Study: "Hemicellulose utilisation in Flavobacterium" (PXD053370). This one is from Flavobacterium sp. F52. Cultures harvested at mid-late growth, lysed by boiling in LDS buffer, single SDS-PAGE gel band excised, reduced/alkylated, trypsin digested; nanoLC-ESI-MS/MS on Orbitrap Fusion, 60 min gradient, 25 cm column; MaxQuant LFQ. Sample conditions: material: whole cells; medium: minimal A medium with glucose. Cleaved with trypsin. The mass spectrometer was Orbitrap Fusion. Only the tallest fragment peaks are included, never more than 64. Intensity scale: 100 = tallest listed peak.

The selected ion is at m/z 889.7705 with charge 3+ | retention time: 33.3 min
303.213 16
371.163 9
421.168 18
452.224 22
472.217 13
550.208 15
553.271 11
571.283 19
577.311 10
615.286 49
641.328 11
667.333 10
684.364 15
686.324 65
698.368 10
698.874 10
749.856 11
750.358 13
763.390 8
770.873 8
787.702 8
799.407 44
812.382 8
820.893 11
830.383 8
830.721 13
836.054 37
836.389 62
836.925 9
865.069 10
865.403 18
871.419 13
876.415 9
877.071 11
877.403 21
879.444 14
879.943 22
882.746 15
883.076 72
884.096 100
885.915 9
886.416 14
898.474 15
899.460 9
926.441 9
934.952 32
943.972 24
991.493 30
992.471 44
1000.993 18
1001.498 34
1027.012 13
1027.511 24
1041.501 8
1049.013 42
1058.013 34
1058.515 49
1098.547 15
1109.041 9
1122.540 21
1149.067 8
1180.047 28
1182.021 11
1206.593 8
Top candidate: ANANTVINENKPSDATEVLAYYNR
Probability: 99%
Modified residues: none; Molecular formula: C114H179N33O41; Calculated monoisotopic mass: 2666.2936 Da; Precursor error: -1.5 ppm; Matched intensity: 48%; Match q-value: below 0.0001; Precursor neutral mass: 2666.290 Da
Interpreted peaks: y3 (452.22) | y4 (615.29) | y5 (686.32) | y6 (799.41) | y7 (898.47) | y8 (1027.51) | y13++ (749.86) | y17++ (992.47) | y18++ (1049.01) | y19++ (1098.55) | y20++ (1149.07) | b4 (371.16) | b5 (472.22) | b6 (571.28) | b7 (684.36) | b10 (1041.50) | b16++ (820.89) | b18++ (934.95) | b19++ (991.49) | b20++ (1027.01) | b6-H2O (553.27) | b7-NH3 (667.33) | b16-NH3++ (812.38) | b17-H2O++ (876.42) | b18-NH3++ (926.44) | parent-NH3+++ (884.10) | y13++ iso1 (750.36)